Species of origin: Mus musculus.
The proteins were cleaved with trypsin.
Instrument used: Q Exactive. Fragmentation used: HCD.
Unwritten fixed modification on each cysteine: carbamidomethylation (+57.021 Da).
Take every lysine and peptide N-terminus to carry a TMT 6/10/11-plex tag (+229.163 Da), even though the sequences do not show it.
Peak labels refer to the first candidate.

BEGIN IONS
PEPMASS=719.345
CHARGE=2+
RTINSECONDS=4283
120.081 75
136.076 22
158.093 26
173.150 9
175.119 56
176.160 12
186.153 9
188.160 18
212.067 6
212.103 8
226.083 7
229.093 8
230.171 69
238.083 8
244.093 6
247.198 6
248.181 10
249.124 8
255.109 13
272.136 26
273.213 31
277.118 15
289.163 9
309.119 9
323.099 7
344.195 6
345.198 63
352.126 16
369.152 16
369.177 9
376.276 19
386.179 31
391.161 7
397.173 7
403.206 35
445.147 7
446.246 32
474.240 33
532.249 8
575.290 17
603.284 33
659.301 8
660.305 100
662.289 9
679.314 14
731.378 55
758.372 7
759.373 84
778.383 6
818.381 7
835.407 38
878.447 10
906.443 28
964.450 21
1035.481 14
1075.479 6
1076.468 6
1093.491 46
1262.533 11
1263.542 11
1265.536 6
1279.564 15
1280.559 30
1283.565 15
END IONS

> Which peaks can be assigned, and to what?
175.119 = y1 +R, 289.163 = y2 +N, 403.206 = y3 +N, 532.249 = y4 +E, 679.314 = y5 +F, 778.383 = y6 +V, 835.407 = y7 +G, 964.450 = y8 +E, 1093.491 = y9 +E, 345.198 = b1 +D, 474.240 = b2 +E, 603.284 = b3 +E, 660.305 = b4 +G, 759.373 = b5 +V, 906.443 = b6 +F, 1035.481 = b7 +E, 158.093 = y1-17, 272.136 = y2-17, 386.179 = y3-17, 662.289 = y5-17, 818.381 = y7-17, 1075.479 = y9-18, 1076.468 = y9-17, 446.246 = a2, 575.290 = a3, 731.378 = a5, 878.447 = a6, 226.083 = int(EN-18), 229.093 = int(NN), 244.093 = int(EN), 249.124 = int(FE-28), 277.118 = int(FE), 391.161 = int(FEN), 120.081 = Imm-F, 230.171 = tag ion

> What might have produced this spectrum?
1. DEEGVFENNR - 99%

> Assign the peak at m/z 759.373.
You are looking at b5 at m/z 759.373, which corresponds to the first 5 residues (DEEGV), charge 1+.